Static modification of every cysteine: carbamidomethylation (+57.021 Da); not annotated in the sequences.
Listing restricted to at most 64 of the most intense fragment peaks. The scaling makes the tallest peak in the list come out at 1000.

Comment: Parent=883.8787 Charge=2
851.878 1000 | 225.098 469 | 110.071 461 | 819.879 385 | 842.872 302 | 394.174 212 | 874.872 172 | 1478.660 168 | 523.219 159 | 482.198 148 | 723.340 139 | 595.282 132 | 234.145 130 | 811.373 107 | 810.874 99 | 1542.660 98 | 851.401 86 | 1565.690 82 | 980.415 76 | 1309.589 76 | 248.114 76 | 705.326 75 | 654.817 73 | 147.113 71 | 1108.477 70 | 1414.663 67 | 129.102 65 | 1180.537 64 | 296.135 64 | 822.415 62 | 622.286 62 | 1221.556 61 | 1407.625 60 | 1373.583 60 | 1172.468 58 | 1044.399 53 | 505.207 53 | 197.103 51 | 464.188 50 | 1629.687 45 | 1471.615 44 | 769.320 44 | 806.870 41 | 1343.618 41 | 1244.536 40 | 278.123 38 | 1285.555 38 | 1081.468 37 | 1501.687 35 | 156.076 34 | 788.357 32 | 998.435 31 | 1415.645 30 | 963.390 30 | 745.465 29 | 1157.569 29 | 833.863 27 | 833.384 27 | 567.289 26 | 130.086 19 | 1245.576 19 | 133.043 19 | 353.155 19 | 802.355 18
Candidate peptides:
#1 HSAGELQQM(+15.99)M(+15.99)VECSK 0.99
Mass error: -0.3 ppm
Intensity explained: 75%
Organism: Homo sapiens
Order not shown by the fragments: none
Assigned peaks: 110.07: imm(H), 129.10: y1-18, 130.09: y1-17, 133.04: imm(C(cam)), 147.11: y1, 197.10: a2, 225.10: b2, 234.15: y2, 278.12: b3-18, 296.14: b3, 353.16: b4, 394.17: y3, 464.19: b5-18, 482.20: b5, 505.21: y4-18, 523.22: y4, 567.29: a6, 595.28: b6, 622.29: y5, 705.33: b7-18, 723.34: b7, 769.32: y6, 833.38: b8-18, 851.40: b8, 851.88: precursor-64(2+), 874.87: precursor-18(2+), 980.42: b9-18, 998.44: b9, 1081.47: b10-64, 1108.48: y9-64, 1172.47: y9, 1180.54: b11-64, 1221.56: y10-64, 1244.54: b11, 1285.56: y10, 1309.59: b12-64, 1373.58: b12, 1407.63: y12-64, 1471.62: y12, 1478.66: y13-64, 1542.66: y13, 1565.69: y14-64, 1629.69: y14

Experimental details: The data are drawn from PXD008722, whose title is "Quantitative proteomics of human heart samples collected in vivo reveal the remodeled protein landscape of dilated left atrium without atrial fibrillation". The sample analysed here came from Homo sapiens. Conditions of this sample: material: right atrium biopsy; clinical group: mitral valve regurgitation; fraction: 8. The peptides come from proteins digested with trypsin. Setup: Q Exactive, HCD.